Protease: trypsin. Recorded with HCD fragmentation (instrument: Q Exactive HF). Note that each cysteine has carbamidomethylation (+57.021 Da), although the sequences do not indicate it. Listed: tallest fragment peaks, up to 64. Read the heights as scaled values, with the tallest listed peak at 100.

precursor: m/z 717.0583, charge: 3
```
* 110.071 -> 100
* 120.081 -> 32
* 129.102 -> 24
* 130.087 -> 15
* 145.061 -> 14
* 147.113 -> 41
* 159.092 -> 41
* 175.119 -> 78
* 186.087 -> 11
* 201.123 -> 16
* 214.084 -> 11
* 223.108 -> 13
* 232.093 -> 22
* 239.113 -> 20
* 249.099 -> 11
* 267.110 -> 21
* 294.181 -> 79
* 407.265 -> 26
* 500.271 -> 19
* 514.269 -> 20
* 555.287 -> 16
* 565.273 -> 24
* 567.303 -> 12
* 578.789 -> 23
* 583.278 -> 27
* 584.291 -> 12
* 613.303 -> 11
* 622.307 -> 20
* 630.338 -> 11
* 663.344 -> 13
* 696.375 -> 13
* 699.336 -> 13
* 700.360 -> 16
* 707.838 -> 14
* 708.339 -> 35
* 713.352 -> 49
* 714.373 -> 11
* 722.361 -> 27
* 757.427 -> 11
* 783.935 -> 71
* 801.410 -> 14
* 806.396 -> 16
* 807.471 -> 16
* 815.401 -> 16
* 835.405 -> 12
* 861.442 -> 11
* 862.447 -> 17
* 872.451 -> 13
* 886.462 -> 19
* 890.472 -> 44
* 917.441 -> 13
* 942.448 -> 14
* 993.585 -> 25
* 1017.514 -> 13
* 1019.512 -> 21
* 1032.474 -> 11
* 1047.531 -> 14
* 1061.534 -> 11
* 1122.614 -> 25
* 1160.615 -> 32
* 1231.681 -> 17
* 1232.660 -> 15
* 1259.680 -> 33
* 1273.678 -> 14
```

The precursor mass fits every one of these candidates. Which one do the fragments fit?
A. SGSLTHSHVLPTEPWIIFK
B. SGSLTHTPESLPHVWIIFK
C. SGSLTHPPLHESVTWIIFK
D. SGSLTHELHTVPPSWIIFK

C, sequence SGSLTHPPLHESVTWIIFK. Per candidate, the matched b and y ions number 10 for A, 9 for B, 18 for C and 9 for D.

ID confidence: very high, 99%
Peak identities:
- 147.11: y1
- 294.18: y2
- 407.27: y3
- 807.47: y6
- 993.59: y8
- 1122.61: y9
- 1259.68: y10
- 630.34: y10++
- 783.94: y13++
- 145.06: b2
- 232.09: b3
- 583.28: b6
- 890.47: b9
- 514.27: b10++
- 578.79: b11++
- 622.31: b12++
- 722.36: b14++
- 815.40: b15++
- 129.10: y1-H2O
- 130.09: y1-NH3
- 214.08: b3-H2O
- 565.27: b6-H2O
- 872.45: b9-H2O
- 613.30: b12-H2O++
- 713.35: b14-H2O++
- 806.40: b15-H2O++
- 555.29: a6
- 201.12: internal SL
- 239.11: internal TH
- 249.10: internal HE-H2O
- 267.11: internal HE
- 663.34: internal PLHESV
- 110.07: immonium H
- 120.08: immonium F
- 159.09: immonium W